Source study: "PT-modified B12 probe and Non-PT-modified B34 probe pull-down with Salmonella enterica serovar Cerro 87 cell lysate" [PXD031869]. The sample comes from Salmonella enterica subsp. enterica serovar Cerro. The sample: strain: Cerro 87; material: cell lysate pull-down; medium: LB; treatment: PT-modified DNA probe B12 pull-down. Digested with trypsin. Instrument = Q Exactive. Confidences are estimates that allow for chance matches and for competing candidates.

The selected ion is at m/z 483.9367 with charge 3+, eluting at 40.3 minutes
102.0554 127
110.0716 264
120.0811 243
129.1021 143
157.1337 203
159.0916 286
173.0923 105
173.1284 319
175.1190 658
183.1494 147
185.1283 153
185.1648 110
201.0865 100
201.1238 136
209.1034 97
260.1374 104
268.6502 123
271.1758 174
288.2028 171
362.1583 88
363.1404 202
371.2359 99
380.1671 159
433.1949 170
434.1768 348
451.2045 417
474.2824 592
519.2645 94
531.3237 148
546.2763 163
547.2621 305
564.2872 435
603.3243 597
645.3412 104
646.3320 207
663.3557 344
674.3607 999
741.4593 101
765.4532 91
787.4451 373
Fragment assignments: 175.1190 y1, 288.2028 y2, 474.2824 y3, 603.3243 y4, 674.3607 y5, 787.4451 y6, 380.1671 b3, 451.2045 b4, 564.2872 b5, 663.3557 b6, 271.1758 y2-NH3, 362.1583 b3-H2O, 363.1404 b3-NH3, 433.1949 b4-H2O, 434.1768 b4-NH3, 546.2763 b5-H2O, 547.2621 b5-NH3, 645.3412 b6-H2O, 646.3320 b6-NH3, 157.1337 internal AI-CO, 173.0923 internal AE-CO, 185.1283 internal AI, 201.0865 internal AE, 209.1034 internal HA, 102.0554 imm E, 110.0716 imm H, 159.0916 imm W
First choice: QNHAIVLAEWLR - 99%
Modifications: none; Theoretical neutral mass: 1448.7888 Da; Error: -0.4 ppm; Cleavages seen: 9 of 11; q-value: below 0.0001; Neutral mass: 1448.788 Da